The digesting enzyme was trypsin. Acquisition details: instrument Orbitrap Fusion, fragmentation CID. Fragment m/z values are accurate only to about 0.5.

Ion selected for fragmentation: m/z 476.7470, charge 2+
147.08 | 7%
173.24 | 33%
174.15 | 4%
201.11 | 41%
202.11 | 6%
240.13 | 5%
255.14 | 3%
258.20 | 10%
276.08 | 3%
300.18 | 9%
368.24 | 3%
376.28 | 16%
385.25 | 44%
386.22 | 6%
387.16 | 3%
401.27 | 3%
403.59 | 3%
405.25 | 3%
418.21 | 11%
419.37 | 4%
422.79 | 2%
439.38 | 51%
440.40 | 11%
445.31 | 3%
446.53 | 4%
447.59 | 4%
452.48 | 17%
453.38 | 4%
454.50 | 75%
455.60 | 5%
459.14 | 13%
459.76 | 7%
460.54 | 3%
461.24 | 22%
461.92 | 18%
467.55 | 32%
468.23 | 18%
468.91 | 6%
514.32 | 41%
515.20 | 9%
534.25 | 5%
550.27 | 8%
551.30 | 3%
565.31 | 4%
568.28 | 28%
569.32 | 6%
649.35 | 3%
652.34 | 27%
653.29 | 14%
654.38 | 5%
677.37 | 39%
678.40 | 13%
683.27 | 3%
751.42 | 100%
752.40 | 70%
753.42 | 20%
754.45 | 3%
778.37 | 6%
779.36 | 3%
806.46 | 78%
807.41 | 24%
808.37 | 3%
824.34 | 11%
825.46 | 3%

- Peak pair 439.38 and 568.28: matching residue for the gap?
  The gap equals 128.90 and corresponds to glutamate (E), which has a residue mass of 129.04.

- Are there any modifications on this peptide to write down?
  No modifications to list.

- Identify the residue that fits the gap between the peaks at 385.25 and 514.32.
  The gap amounts to 129.07; the matching residue is glutamate (E) at residue mass 129.04.

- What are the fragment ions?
  y1 +K 147.08
y3 +YE 439.38
y4 +E 568.28
y5 +D 683.27
b3 +RLD 385.25
b4 +E 514.32
b5 +Y 677.37
b6 +E 806.46
y2-18 258.20
y4-18 550.27
b3-17 368.24
a5 649.35
precursor-18^2 467.55
b3 M+1 386.22
y3 M+1 440.40
b4 M+1 515.20
y4 M+1 569.32
b5 M+1 678.40
b6 M+1 807.41

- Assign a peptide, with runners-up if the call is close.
  RLDEYEK
Certainty: 0.99

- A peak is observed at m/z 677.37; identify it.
  m/z 677.37 represents b5, namely the first 5 residues (RLDEY), charge 1+.